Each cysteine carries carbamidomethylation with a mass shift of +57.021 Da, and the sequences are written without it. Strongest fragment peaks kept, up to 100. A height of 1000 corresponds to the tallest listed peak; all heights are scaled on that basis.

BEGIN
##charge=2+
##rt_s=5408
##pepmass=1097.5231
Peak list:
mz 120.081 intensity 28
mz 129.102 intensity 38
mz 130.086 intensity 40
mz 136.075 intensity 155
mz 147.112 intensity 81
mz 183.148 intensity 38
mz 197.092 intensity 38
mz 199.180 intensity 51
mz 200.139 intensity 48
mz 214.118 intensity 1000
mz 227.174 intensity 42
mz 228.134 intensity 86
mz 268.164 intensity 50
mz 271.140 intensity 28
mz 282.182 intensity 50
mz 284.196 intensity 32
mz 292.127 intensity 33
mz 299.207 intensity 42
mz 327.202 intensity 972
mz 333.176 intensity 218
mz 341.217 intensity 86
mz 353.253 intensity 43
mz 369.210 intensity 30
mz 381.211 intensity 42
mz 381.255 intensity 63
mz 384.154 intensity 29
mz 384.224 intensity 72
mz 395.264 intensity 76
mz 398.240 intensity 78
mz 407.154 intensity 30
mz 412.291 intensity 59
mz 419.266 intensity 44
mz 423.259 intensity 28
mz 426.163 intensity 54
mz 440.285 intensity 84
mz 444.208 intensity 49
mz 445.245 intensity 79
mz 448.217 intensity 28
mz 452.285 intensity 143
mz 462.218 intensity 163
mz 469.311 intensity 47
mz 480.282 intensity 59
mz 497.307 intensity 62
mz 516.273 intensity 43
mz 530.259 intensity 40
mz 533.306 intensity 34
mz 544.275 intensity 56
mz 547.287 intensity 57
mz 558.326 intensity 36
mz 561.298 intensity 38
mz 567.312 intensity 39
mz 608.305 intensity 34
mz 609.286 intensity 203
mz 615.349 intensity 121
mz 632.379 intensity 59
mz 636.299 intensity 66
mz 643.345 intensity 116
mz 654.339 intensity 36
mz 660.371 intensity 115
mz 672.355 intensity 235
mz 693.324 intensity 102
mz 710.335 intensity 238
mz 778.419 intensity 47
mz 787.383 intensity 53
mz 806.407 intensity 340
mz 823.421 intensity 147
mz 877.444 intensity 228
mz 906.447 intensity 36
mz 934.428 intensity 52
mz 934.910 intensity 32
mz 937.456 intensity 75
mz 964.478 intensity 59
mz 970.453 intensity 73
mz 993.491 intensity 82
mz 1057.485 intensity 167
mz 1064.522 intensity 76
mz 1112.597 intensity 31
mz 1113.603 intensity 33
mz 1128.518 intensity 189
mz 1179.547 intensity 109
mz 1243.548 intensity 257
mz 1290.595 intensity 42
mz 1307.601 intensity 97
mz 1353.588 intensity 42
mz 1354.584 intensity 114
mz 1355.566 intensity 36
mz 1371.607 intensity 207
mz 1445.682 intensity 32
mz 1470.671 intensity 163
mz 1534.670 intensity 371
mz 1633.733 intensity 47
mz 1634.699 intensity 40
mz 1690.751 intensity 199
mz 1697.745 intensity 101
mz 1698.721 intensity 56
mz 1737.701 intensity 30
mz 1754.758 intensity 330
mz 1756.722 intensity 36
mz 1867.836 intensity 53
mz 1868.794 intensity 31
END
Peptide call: VNLLGYYQDASM[+15.9949]LTFEGEK
Est. probability: 98%
Alternatives: -
PTMs: oxidation on M12; Elemental formula: C98H148N22O33S; Share of listed intensity explained: 70%; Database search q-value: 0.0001
Peak annotations: 120.081 is Imm-F | 129.102 is y1-H2O | 130.086 is y1-NH3 | 136.075 is Imm-Y | 147.112 is y1 | 197.092 is b2-NH3 | 199.180 is internal LL-CO | 200.139 is internal NL-CO | 214.118 is b2 | 227.174 is internal LL | 228.134 is internal NL | 284.196 is internal LLG | 292.127 is internal YQ | 299.207 is a3 | 327.202 is b3 | 333.176 is y3 | 341.217 is internal NLL | 384.154 is internal GYY | 398.240 is internal NLLG | 407.154 is internal YQD | 412.291 is a4 | 423.259 is b4-NH3 | 440.285 is b4 | 444.208 is y4-H2O | 462.218 is y4 | 469.311 is a5 | 480.282 is b5-NH3 | 497.307 is b5 | 609.286 is y5 | 632.379 is a6 | 643.345 is b6-NH3 | 660.371 is b6 | 710.335 is y6 | 806.407 is b7-NH3 | 934.428 is y16²⁺ | 970.453 is y8 | 993.491 is y9-CH4SO | 1057.485 is y9 | 1064.522 is y10-CH4SO | 1128.518 is y10 | 1179.547 is y11-CH4SO | 1243.548 is y11 | 1307.601 is y12-CH4SO | 1354.584 is b12-NH3 | 1470.671 is y13-CH4SO | 1534.670 is y13 | 1633.733 is y14-CH4SO | 1690.751 is y15-CH4SO | 1697.745 is y14 | 1754.758 is y15 | 1867.836 is y16

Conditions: The analysed material came from Marchantia polymorpha. The enzyme used for digestion was trypsin. Acquired on Q Exactive Plus with HCD.